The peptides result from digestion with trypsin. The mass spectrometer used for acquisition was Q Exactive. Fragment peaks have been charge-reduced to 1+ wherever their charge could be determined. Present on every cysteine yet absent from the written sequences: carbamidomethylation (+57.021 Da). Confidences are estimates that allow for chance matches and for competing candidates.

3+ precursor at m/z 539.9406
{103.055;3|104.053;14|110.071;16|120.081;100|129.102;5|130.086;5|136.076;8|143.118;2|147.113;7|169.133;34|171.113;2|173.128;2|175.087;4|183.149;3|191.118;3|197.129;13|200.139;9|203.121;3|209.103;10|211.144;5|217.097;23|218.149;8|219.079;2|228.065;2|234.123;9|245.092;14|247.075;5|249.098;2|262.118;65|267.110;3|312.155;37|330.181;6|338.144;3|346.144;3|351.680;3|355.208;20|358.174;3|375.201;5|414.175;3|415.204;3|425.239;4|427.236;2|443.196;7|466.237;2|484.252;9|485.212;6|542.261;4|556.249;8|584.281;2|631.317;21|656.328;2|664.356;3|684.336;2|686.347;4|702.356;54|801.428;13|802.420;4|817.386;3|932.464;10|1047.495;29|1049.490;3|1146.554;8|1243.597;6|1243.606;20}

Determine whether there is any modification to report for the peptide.
Negative.

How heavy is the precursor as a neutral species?
Evaluating 3 × (m/z − 1.00728) gives 1616.800 Da.

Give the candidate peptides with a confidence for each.
FNLPVDMVAFEHAK
ID confidence: confident, 99%

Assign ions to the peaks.
120.081: Imm-F
262.118: b2
702.356: y6
312.155: internal PVD
169.133: internal PV-CO
1047.495: y9
631.317: y5
1243.606: y11
355.208: y3
110.071: Imm-H
245.092: b2-NH3
104.053: Imm-M
197.129: internal PV
801.428: y7
932.464: y8
209.103: internal HA
234.123: a2
200.139: y2-H2O
484.252: y4
218.149: y2
1146.554: y10
443.196: internal PVDM
147.113: y1
485.212: internal AFEH
375.201: b3
129.102: y1-H2O
130.086: y1-NH3
211.144: internal LP
247.075: internal DM
686.347: b6
542.261: internal PVDMV
425.239: internal LPVD
817.386: b7
346.144: internal VDM
358.174: b3-NH3
267.110: internal EH
183.149: internal LP-CO
351.680: y6 2+
338.144: internal EHA
414.175: internal FEH
249.098: internal EH-H2O
171.113: internal VA
219.079: internal DM-CO
143.118: internal VA-CO
466.237: y4-H2O
684.336: y6-H2O

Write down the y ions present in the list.
y1, y2, y3, y4, y5, y6, y7, y8, y9, y10 and y11.

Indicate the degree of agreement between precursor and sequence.
The error is -1.3 ppm relative to the theoretical m/z of 539.9413.

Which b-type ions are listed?
b2, b3, b6 and b7.

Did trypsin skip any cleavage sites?
Count: 0.